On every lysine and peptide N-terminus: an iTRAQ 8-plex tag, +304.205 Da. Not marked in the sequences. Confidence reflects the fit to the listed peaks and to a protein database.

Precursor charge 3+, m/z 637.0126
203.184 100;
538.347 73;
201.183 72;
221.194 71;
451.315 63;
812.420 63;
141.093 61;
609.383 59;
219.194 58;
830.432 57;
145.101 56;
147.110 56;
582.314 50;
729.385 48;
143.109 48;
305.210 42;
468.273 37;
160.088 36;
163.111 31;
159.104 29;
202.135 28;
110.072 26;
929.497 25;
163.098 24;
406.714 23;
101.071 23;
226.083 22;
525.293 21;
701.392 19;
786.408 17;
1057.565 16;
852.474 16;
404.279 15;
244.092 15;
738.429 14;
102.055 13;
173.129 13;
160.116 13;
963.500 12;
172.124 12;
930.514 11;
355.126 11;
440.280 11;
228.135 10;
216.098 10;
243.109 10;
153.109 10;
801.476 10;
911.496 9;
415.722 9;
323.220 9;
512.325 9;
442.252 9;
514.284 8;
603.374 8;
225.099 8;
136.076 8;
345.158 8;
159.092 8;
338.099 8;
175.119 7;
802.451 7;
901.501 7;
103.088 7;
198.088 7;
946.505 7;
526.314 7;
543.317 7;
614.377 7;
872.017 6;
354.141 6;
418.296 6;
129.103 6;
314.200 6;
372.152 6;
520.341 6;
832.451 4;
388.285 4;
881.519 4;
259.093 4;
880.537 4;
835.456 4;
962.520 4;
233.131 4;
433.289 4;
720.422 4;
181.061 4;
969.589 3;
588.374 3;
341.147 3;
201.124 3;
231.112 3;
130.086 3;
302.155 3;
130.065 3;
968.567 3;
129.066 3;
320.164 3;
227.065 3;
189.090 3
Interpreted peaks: 538.35 (y_2) | 451.32 (y_1) | 812.42 (b_5-H2O) | 609.38 (y_3) | 830.43 (b_5) | 582.31 (b_3) | 729.39 (b_4) | 305.21 (cleaved tag) | 468.27 (b_1) | 929.50 (b_6) | 101.07 (imm(Q)) | 525.29 (b_2) | 701.39 (a_4) | 1057.57 (b_7) | 852.47 (y_5) | 738.43 (y_4) | 102.06 (imm(E)) | 963.50 (y_6-NH3) | 440.28 (a_1) | 911.50 (b_6-H2O) | 136.08 (imm(Y)) | 901.50 (a_6) | 354.14 (QNE-H2O internal) | 372.15 (QNE internal) | 520.34 (y_2-H2O) | 962.52 (y_6-H2O) | 720.42 (y_4-H2O)
Matches:
1. YGGFTVQNEASK, almost certain, 99%
Mods: only the fixed ones
Precursor error: -2.2 ppm
Intensity explained: 38%
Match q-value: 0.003
Neutral mass: 1908.016 Da
Cleavage: one end was not made by the enzyme

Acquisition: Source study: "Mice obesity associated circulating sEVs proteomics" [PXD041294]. Digestion was done with trypsin. Instrument of acquisition: Q Exactive.